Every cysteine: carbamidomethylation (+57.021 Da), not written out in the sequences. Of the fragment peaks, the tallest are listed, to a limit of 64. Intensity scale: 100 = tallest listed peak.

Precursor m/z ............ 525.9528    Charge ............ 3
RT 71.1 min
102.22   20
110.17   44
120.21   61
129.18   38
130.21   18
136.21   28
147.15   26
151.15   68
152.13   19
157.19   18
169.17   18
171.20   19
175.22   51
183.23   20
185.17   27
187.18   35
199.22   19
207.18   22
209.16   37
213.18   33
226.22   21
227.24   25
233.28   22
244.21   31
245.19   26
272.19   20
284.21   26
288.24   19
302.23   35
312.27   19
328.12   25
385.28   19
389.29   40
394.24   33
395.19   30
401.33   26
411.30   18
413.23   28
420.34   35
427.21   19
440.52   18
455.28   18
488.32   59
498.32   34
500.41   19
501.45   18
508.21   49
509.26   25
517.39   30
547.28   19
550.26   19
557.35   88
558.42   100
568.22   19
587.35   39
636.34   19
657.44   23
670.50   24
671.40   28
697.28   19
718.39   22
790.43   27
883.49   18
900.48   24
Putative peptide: KLSDLETAMVVVDR
Probability: 99%
Lower-ranked matches: none
Precursor error: +1.8 ppm; Intensity explained: 22%; Cleavages seen: 7 of 13; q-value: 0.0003; Observed mass: 1574.837 Da
Ions assigned: 175.22: y1, 272.19: y2-H2O, 312.27: b3-NH3, 385.28: b7-H2O^2, 389.29: y3, 394.24: b7^2, 427.21: b4-NH3, 488.32: y4, 557.35: b5, 587.35: y5, 718.39: y6

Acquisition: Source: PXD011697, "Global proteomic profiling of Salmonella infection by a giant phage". The origin of the sample is Salmonella phage SPN3US. Sample conditions: material: cells; medium: M9CA medium with glucose. Proteins were proteolysed with trypsin. What were the spectra measured on? Orbitrap Fusion Lumos. MS2 resolution: low (0.5 m/z tolerance).